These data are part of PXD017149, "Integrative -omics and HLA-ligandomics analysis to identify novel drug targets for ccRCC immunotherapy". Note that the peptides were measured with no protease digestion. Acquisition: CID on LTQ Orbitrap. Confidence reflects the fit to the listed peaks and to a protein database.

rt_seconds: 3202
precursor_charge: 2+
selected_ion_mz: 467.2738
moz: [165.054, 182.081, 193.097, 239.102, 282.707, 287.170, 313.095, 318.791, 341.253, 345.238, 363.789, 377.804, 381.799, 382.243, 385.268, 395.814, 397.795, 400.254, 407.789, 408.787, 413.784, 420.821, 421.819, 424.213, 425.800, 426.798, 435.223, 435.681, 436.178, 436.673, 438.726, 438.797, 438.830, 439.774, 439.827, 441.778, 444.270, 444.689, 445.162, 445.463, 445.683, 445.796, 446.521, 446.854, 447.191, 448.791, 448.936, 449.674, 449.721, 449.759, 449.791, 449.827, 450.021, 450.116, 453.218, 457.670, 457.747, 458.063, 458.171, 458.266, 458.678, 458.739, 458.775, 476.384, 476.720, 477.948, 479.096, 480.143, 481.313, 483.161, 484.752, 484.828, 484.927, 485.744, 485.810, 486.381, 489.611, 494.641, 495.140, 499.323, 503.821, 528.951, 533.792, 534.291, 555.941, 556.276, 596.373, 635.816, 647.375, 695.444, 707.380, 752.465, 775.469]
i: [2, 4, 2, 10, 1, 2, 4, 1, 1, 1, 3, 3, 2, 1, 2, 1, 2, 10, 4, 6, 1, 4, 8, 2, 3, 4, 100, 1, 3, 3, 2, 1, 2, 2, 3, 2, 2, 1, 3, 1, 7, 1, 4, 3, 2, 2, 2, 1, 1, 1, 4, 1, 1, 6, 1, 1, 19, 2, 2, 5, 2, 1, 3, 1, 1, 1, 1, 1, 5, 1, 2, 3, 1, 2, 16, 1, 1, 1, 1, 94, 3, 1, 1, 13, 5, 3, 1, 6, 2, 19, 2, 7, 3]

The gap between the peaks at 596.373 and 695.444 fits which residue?
The interval measures 99.071 and matches valine (V), residue mass 99.068.

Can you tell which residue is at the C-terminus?
Tyrosine, symbol Y.

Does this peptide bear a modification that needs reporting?
Nope.

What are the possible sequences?
1) ASKLVPVGY | confident

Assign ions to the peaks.
182.081 = y1, 239.102 = y2, 287.170 = b3, 341.253 = int(KLV), 382.243 = b4-H2O, 400.254 = b4, 435.223 = y4, 458.266 = parent-H2O^2, 481.313 = b5-H2O, 499.323 = b5, 534.291 = y5, 596.373 = b6, 647.375 = y6, 695.444 = b7, 752.465 = b8, 775.469 = y7